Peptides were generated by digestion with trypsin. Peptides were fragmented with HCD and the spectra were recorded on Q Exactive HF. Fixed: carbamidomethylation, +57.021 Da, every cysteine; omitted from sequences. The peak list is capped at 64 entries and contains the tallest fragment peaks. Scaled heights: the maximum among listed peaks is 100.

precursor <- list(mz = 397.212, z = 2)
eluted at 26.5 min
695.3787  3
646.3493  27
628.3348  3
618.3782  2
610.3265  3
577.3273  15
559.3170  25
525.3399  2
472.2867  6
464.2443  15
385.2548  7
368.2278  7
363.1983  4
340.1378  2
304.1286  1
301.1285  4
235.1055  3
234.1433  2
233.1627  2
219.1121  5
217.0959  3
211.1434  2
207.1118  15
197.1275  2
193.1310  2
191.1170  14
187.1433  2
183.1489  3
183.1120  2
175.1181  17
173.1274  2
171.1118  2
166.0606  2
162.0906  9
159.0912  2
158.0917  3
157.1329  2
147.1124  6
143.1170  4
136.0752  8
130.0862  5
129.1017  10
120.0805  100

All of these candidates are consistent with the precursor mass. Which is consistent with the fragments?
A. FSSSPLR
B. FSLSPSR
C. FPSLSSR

Answer: A

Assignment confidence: 99%
Identified fragments: 120.08 = imm(F), 158.09 = y(1)-NH3, 175.12 = y(1), 183.15 = PL-CO internal, 207.11 = a(2), 211.14 = PL internal, 217.10 = b(2)-H2O, 235.11 = b(2), 304.13 = b(3)-H2O, 368.23 = y(3)-NH3, 385.25 = y(3), 472.29 = y(4), 559.32 = y(5), 628.33 = y(6)-H2O, 646.35 = y(6)